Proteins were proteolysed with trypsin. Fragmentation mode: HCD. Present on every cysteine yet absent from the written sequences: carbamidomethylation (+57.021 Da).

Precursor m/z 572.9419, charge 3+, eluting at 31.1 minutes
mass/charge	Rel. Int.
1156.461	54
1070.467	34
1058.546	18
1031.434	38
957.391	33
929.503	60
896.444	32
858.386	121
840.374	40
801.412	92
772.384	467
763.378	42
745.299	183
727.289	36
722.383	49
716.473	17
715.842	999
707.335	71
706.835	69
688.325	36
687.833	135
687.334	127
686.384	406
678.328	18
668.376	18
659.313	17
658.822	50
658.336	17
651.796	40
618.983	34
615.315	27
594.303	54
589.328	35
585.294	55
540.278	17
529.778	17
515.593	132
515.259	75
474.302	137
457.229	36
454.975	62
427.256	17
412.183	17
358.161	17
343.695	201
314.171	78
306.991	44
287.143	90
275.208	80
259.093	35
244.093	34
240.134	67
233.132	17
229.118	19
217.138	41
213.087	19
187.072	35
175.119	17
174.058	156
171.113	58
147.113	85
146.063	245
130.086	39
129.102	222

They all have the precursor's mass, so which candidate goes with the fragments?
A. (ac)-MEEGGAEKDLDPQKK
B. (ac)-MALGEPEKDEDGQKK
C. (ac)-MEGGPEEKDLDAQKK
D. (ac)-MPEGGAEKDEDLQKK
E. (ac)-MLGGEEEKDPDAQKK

Which one? E, (ac)-MLGGEEEKDPDAQKK. Ion types: b and y; matched: 4 for A, 4 for B, 6 for C, 5 for D and 18 for E.

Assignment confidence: 0.99
Explained peaks: y13++ = 715.842, y14++ = 772.384, y6 = 686.384, a1 = 146.063, y1-H2O = 129.102, y6++ = 343.695, b1 = 174.058, y4 = 474.302, y12++ isotope = 687.833, y14+++ isotope = 515.593, y12++ = 687.334, y7 = 801.412, b2 = 287.143, y1 = 147.113, y2 = 275.208, y14+++ = 515.259, y13-NH3++ = 707.335, y13-H2O++ = 706.835, y8 = 929.503, int(LG) = 171.113, y10-H2O++ = 585.294, y10++ = 594.303, y11++ = 658.822, y14-H2O++ = 763.378, y1-NH3 = 130.086, b9 = 1031.434, int(GE) = 187.072, y5 = 589.328, int(EE) = 259.093, int(GGE) = 244.093, int(DP) = 213.087, y9 = 1058.546, y6-H2O = 668.376, y12-H2O++ = 678.328, int(PDAQ) = 412.183, y9++ = 529.778, int(PDAQK) = 540.278